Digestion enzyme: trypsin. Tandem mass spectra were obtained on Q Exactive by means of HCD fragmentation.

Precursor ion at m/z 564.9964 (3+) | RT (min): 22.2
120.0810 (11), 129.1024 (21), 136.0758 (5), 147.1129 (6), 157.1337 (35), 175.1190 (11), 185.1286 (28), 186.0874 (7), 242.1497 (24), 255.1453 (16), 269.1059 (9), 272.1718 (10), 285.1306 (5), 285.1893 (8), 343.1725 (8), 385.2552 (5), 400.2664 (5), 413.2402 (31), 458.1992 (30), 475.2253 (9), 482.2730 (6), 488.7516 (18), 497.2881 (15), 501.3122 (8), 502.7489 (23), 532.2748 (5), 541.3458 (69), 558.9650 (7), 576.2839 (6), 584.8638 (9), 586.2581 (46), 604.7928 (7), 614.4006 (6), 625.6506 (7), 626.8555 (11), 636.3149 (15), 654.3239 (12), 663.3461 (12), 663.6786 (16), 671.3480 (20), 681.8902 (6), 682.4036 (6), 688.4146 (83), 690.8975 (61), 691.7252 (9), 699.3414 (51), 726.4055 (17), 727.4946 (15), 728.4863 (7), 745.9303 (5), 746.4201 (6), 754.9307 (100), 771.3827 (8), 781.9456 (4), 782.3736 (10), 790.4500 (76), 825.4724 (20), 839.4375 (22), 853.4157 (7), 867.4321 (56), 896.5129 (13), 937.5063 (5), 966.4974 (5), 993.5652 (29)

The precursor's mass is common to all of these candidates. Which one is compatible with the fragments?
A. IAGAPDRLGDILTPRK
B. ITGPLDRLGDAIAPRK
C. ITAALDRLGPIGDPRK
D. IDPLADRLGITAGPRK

Option A. The matched b and y ions number 11 for A, 3 for B, 3 for C and 3 for D.

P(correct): 99%
Peak labels: y(1)-H2O at 129.1024, y(1) at 147.1129, a(2) at 157.1337, b(2) at 185.1286, b(3) at 242.1497, y(3) at 400.2664, y(7)-NH3²⁺ at 413.2402, internal PDRL at 482.2730, y(4) at 501.3122, y(10)²⁺ at 584.8638, y(5) at 614.4006, internal PDRLGD at 654.3239, y(12)-H2O²⁺ at 681.8902, y(12)²⁺ at 690.8975, y(14)-H2O²⁺ at 745.9303, y(14)-NH3²⁺ at 746.4201, y(14)²⁺ at 754.9307, y(15)-NH3²⁺ at 781.9456, y(15)²⁺ at 790.4500, y(7)-NH3 at 825.4724, b(10) at 966.4974
Further peaks fit a co-eluting peptide: RADDQLPAHFGVLPR/3 at m/z 564.64, with y(1) at 175.1190, y(2) at 272.1718, b(3) at 343.1725, y(3) at 385.2552, b(4) at 458.1992, y(5) at 541.3458, b(5) at 586.2581, y(6) at 688.4146, b(6) at 699.3414, b(8) at 867.4321, y(8) at 896.5129, y(9) at 993.5652